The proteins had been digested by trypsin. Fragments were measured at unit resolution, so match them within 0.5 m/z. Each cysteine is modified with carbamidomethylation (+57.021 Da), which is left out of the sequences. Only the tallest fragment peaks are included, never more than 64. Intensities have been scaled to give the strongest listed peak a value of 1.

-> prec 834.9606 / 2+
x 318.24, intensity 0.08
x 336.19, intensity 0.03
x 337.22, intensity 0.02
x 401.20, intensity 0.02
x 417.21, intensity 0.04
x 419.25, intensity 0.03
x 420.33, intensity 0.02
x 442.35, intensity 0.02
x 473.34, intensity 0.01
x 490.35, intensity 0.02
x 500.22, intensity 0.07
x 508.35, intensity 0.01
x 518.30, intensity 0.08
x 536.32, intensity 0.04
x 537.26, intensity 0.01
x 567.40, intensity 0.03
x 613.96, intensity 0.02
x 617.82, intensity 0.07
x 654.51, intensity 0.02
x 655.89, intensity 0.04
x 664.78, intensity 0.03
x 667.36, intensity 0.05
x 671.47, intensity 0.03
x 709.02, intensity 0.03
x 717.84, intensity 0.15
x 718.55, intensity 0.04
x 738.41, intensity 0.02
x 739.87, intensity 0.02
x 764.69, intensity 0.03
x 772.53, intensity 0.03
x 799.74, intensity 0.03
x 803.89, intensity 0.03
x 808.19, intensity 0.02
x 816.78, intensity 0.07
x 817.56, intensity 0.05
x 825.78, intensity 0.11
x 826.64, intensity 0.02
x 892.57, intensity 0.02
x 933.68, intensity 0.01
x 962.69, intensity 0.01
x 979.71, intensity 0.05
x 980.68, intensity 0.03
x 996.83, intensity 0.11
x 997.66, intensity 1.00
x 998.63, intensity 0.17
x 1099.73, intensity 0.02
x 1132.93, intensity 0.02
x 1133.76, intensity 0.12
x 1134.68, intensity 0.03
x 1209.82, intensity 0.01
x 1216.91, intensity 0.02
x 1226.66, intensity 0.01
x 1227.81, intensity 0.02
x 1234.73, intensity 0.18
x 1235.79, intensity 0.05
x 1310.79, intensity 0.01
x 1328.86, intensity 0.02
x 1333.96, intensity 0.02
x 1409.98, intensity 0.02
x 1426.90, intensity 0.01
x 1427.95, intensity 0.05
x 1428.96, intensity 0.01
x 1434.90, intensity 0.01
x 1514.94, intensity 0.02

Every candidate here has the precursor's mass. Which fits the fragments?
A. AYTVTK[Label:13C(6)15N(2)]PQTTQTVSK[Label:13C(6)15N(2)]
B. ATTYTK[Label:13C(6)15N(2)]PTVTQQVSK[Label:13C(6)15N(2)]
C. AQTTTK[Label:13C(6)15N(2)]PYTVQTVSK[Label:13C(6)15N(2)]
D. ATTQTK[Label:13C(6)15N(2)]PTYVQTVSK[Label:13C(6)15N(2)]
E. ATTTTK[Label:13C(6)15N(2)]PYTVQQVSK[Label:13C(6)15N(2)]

Pick A, AYTVTK[Label:13C(6)15N(2)]PQTTQTVSK[Label:13C(6)15N(2)].

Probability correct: 0.99
Assigned peaks: 997.66 -> y9, 1234.73 -> y11, 998.63 -> b9, 717.84 -> y13(2+), 1133.76 -> y10, 825.78 -> prec-H2O(2+), 318.24 -> b3-H2O, 518.30 -> b5-H2O, 979.71 -> y9-H2O, 1235.79 -> y11 M+1, 1427.95 -> b13, 536.32 -> b5, 417.21 -> b4-H2O, 336.19 -> b3, 567.40 -> y10(2+), 799.74 -> y14(2+), 709.02 -> y13-H2O(2+), 772.53 -> y7, 671.47 -> y6, 1134.68 -> y10 M+1, 1227.81 -> b11, 1333.96 -> y12, 1328.86 -> b12, 1514.94 -> b14, 442.35 -> y4, 537.26 -> b5 M+1, 1428.96 -> b13 M+1, 1310.79 -> b12-H2O